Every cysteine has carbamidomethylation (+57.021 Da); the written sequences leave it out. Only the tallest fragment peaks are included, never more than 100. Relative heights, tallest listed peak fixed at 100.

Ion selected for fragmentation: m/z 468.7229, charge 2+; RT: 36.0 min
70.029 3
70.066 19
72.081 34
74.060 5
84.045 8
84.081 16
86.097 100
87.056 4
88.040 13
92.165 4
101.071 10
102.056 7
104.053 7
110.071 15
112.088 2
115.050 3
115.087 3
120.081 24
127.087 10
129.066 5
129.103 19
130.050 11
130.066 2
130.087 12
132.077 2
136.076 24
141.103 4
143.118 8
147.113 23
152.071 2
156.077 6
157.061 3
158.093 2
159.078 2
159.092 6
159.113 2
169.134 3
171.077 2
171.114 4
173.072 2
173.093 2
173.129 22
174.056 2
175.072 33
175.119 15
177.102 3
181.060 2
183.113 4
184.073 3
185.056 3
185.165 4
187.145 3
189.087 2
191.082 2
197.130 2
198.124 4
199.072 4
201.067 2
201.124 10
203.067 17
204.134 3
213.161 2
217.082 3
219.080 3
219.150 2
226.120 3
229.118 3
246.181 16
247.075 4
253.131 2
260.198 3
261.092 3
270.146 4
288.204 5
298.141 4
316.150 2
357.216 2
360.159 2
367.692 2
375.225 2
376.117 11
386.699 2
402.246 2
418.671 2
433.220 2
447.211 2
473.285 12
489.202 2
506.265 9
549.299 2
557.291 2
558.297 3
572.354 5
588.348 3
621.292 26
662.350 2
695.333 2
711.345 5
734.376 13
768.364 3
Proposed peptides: {"DSLDMEVK": "almost certain, 99%"}
Modified residues: none
Chemical formula: C38H65N9O16S
Error: +4.5 ppm
Protein's organism: Mus musculus
Identified fragments: 72.081 -> Imm-V | 84.045 -> Imm-E-H2O | 84.081 -> Imm-K-NH3 | 86.097 -> Imm-L/I | 88.040 -> a1 | 102.056 -> Imm-E | 104.053 -> Imm-M | 129.103 -> y1-H2O | 130.087 -> y1-NH3 | 147.113 -> y1 | 173.129 -> int. SL-CO | 175.072 -> a2 | 183.113 -> int. SL-H2O | 185.056 -> b2-H2O | 201.124 -> int. SL | 203.067 -> b2 | 219.080 -> int. DM-CO | 229.118 -> int. LD | 246.181 -> y2 | 247.075 -> int. DM | 261.092 -> int. ME | 298.141 -> b3-H2O | 316.150 -> b3 | 357.216 -> y3-H2O | 360.159 -> int. LDM | 367.692 -> y6 2+ | 375.225 -> y3 | 376.117 -> int. DME | 489.202 -> int. LDME | 506.265 -> y4 | 621.292 -> y5 | 734.376 -> y6

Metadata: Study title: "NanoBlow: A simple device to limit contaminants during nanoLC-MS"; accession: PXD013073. In terms of species, the sample is from Mus musculus. Conditions of this sample: material: brain tryptic digest; dose: 100 ng peptide injected. Proteins were cut into peptides with trypsin. Recorded with HCD fragmentation (instrument: Q Exactive).